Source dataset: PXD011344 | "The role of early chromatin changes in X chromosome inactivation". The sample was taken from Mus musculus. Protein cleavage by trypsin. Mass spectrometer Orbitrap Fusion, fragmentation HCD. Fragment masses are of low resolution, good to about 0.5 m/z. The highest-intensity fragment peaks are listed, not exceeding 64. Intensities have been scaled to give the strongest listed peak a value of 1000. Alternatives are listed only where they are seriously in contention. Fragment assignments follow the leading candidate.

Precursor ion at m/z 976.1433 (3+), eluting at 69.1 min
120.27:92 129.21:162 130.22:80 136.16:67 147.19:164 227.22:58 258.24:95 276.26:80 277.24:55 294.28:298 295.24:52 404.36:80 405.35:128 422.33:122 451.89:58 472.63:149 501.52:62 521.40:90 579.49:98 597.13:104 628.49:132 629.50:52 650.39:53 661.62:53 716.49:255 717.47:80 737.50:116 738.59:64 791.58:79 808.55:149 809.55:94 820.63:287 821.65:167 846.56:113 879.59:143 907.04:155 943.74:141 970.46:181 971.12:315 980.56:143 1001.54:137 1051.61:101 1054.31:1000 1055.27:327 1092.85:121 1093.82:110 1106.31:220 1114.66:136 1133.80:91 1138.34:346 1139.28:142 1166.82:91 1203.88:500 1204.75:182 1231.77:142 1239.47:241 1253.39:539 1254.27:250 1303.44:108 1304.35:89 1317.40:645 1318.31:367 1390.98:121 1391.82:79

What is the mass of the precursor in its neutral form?
2925.408 Da; that is (m/z − 1.00728) times 3.

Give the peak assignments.
120.27: Imm-F
129.21: y1-H2O
147.19: y1
227.22: b2-NH3
276.26: y2-H2O
294.28: y2
404.36: y3-H2O
405.35: y3-NH3
422.33: y3
451.89: b7++
501.52: b8++
521.40: y4
597.13: y10++
661.62: y11++
716.49: b6
717.47: b6 13C
820.63: y7
821.65: y7 13C
907.04: y15++
970.46: precursor-H2O+++
1001.54: b8
1054.31: b17++
1106.31: y18++
1114.66: b9
1138.34: b19++
1203.88: b20++
1253.39: b21++
1317.40: b22++
1390.98: b23++

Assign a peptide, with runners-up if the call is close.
{"SRQTQDWVLQSFEETRDPAMVQFK": "99%"}

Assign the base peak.
For m/z 1054.31, the assignment is b17++: the first 17 residues (SRQTQDWVLQSFEETRD), charge 2+.